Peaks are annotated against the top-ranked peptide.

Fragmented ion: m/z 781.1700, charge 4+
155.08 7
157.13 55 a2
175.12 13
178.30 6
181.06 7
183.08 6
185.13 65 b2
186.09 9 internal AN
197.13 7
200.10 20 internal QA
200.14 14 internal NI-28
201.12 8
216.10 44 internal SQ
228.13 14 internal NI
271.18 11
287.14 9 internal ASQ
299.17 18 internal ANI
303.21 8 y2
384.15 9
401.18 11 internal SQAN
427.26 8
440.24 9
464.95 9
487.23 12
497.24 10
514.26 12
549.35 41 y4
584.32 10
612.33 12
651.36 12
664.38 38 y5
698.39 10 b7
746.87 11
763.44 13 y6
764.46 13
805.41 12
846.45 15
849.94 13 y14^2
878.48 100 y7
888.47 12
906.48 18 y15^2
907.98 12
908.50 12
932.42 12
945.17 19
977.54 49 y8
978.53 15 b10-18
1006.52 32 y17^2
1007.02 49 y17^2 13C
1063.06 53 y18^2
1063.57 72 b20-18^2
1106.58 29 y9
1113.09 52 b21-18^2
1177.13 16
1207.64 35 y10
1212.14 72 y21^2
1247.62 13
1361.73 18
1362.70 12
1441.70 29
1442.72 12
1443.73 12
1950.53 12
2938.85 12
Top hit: LASQANIAQVLAELKEYATEVDVDFVRK at M+1
Estimated confidence: probable
Share of listed intensity explained: 69%
Cleavages seen: 14 of 27
Precursor neutral mass: 3120.651 Da (M+1 peak)
Stretches of unproven order: L1-A2, S3-I7, A8-V10, A12-E13, K15-A18, F25-V26, R27-K28

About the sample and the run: Source organism: Homo sapiens. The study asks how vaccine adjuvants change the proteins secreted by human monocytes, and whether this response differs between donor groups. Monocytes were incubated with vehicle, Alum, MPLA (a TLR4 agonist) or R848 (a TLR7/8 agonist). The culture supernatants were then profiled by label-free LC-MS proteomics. Experimental condition: material: monocyte culture supernatant (secretome); method: SDS-PAGE in-gel digest, nanoLC-MS/MS Q Exactive HCD, label-free. The proteins had been digested by trypsin. Fragmentation type: HCD.